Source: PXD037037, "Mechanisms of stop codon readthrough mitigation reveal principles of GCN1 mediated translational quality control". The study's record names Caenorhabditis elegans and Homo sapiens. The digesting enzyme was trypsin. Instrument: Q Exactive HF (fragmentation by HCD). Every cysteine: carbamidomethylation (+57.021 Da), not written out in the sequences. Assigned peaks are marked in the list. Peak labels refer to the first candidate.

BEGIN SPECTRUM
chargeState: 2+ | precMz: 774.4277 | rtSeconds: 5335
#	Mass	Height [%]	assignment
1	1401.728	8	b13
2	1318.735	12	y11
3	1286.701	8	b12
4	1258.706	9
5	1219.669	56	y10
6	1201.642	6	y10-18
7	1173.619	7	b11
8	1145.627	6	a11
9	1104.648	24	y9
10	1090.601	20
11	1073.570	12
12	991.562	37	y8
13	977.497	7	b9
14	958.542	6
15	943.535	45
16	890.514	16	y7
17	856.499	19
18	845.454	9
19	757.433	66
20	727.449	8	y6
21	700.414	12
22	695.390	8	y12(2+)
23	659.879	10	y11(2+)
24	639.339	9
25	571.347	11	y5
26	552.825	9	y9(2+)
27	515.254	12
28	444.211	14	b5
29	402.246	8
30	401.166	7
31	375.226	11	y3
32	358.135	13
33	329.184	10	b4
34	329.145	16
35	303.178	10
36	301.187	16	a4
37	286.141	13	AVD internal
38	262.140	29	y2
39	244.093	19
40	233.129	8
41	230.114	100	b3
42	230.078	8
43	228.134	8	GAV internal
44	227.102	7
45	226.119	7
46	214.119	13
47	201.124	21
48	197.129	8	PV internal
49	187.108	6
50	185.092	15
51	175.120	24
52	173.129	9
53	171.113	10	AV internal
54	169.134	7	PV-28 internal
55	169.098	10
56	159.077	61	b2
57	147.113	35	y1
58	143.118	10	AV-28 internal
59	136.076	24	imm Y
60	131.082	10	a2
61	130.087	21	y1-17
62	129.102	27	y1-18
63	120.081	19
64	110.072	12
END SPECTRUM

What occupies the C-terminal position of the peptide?
K, that is, lysine.

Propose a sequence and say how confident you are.
TGAVDLTYRPVIDK, probability 99%

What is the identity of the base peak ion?
At m/z 230.114: b3, corresponding to the first 3 residues (TGA), charge 1+.

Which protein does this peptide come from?
Succinate dehydrogenase [ubiquinone] flavoprotein subunit, mitochondrial (sdha-2, O44954, Caenorhabditis elegans), residues 610 to 623.

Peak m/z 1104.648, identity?
The peak at m/z 1104.648 is assigned to y9, which represents the last 9 residues (LTYRPVIDK), charge 1+.

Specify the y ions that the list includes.
y1, y2, y3, y5, y6, y7, y8, y9, y10, y11 and y12.